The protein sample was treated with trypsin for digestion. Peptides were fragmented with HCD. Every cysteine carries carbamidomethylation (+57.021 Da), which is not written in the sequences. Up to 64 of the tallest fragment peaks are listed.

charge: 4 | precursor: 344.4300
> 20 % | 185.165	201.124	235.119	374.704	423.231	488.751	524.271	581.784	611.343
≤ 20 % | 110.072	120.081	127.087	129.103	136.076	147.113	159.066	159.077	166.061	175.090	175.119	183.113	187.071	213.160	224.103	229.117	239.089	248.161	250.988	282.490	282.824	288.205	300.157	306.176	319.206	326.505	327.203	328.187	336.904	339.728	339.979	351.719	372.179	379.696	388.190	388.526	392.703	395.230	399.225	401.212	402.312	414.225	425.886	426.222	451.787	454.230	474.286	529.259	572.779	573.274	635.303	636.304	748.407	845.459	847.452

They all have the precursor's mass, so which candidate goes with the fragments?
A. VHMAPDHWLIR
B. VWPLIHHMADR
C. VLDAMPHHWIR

VLDAMPHHWIR, labeled C. For the b and y ions, the match counts are 3 for A, 2 for B and 18 for C.

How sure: 0.90
Assigned peaks: y1 +R at 175.119 | y2 +I at 288.205 | y3 +W at 474.286 | y4 +H at 611.343 | y4++ at 306.176 | y5 +H at 748.407 | y5++ at 374.704 | y6 +P at 845.459 | y6++ at 423.231 | y6+++ at 282.490 | y7++ +M at 488.751 | y8++ +A at 524.271 | y9++ +D at 581.784 | y9+++ at 388.190 | y10+++ +L at 425.886 | b2 +VL at 213.160 | b3 +D at 328.187 | b4 +A at 399.225 | y9-H2O++ at 572.779 | y9-NH3++ at 573.274 | a2 at 185.165 | int(DA-CO) at 159.077 | int(DA) at 187.071 | int(LD-CO) at 201.124 | int(LD) at 229.117 | int(PH) at 235.119 | int(LDA) at 300.157 | int(PHH) at 372.179 | immonium H at 110.072 | y9+++ 13C at 388.526 | y10+++ 13C at 426.222